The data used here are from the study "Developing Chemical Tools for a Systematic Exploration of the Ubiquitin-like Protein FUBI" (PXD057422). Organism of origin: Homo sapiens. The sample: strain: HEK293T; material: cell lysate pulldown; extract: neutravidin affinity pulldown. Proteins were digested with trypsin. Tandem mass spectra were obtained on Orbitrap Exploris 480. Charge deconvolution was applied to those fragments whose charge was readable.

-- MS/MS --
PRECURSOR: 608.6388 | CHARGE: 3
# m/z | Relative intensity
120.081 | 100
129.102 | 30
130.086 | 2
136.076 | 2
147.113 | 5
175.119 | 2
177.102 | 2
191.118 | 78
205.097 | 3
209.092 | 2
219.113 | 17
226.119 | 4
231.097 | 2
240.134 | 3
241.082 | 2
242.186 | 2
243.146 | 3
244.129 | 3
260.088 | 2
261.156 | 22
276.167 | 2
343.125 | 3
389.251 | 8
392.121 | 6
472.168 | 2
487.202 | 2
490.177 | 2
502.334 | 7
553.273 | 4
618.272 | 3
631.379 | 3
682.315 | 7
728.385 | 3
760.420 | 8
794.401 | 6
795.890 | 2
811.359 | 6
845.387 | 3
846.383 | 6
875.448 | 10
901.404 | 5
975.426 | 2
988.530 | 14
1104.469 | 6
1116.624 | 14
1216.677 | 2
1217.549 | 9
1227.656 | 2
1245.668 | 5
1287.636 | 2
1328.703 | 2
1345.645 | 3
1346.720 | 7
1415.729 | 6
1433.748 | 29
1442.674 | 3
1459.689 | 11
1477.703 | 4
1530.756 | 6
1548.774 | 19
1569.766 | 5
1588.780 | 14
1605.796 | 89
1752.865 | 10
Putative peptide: AFGN[Deamidated]STEKLDEELKNK (fairly confident, 95%)
Modified residues: deamidation on N4 | Chemical formula: C78H126N20O30 | Error: -0.2 ppm | Bond coverage: 15 of 15 | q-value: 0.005 | From protein: Ubiquitin carboxyl-terminal hydrolase 16 (USP16, Q9Y5T5) | Position in protein: 326-341 | Species: Homo sapiens | Observed mass: 1822.895 Da | Order not shown by the fragments: none
Assigned peaks:
ion	m/z
Imm-F	120.081
y1-H2O	129.102
y1-NH3	130.086
y1	147.113
FG-CO internal	177.102
a2	191.118
FG internal	205.097
b2	219.113
TE internal	231.097
KL internal	242.186
y2-H2O	243.146
y2-NH3	244.129
GN[Deamidated]S internal	260.088
y2	261.156
y3	389.251
LDEE internal	487.202
y4	502.334
y5	631.379
y6	760.420
y14-H2O^2+	794.401
y7	875.448
y8	988.530
y9	1116.624
y10-H2O	1227.656
y10	1245.668
y11-H2O	1328.703
y11	1346.720
y12-H2O	1415.729
y12	1433.748
y13-H2O	1530.756
y13	1548.774
y14-NH3	1588.780
y14	1605.796
y15	1752.865